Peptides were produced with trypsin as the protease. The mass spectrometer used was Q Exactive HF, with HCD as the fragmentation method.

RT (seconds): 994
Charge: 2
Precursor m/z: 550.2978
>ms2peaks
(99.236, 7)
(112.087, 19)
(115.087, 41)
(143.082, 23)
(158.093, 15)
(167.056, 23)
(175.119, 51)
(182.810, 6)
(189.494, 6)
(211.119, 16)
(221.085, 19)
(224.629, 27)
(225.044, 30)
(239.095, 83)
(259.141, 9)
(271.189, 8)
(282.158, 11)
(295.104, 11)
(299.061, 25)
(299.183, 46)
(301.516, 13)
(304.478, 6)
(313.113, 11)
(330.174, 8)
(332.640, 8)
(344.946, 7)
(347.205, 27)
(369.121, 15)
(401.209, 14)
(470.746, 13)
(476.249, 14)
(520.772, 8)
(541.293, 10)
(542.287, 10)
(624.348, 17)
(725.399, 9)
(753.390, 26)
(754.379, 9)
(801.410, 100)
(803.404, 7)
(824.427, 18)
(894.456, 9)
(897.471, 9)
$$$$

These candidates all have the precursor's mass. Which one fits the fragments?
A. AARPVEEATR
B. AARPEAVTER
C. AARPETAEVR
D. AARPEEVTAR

Candidate A: AARPVEEATR.

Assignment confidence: 0.99
Interpreted peaks:
175.119	y1+
347.205	y3+
476.249	y4+
801.410	y7+
401.209	y7++
143.082	b2+
299.183	b3+
624.348	b6+
753.390	b7+
824.427	b8+
158.093	y1-NH3+
259.141	y2-NH3+
330.174	y3-NH3+
470.746	y8-NH3++
282.158	b3-NH3+
115.087	a2+
271.189	a3+
725.399	a7+
541.293	precursor-H2O++
112.087	R-NH3 immonium